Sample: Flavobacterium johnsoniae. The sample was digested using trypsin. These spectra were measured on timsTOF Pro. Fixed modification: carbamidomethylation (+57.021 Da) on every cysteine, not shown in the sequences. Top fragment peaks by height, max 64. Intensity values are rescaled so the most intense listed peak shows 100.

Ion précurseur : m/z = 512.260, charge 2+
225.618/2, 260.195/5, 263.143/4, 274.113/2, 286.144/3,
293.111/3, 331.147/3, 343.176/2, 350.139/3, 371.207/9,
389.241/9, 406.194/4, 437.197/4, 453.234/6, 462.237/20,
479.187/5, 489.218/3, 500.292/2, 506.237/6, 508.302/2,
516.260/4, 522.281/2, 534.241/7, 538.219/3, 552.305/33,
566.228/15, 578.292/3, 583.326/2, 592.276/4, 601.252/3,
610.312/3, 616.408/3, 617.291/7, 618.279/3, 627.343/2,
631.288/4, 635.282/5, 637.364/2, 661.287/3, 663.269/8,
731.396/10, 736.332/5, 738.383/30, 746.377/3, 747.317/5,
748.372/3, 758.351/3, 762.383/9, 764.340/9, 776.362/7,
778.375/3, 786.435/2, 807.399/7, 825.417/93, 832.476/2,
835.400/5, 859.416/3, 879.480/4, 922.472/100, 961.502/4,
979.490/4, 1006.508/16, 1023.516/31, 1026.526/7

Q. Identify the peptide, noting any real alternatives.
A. TPSWYELK
Assignment confidence: 0.99

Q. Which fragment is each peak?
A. y7 at 922.47, y6 at 825.42, y4 at 552.31, parent at 1023.52, y5 at 738.38, internal-SWYE at 566.23, y3 at 389.24, b6 at 764.34, y6-H2O at 807.40, internal-PSWYEL at 776.36, b5 at 635.28, y2 at 260.20, a6 at 736.33, internal-WYEL at 592.28, b3 at 286.14

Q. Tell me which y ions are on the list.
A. y2, y3, y4, y5, y6 and y7.

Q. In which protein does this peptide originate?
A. Molybdenum metabolism regulator (BKM63_22985, A0A1J7BM03), residues 799 to 806.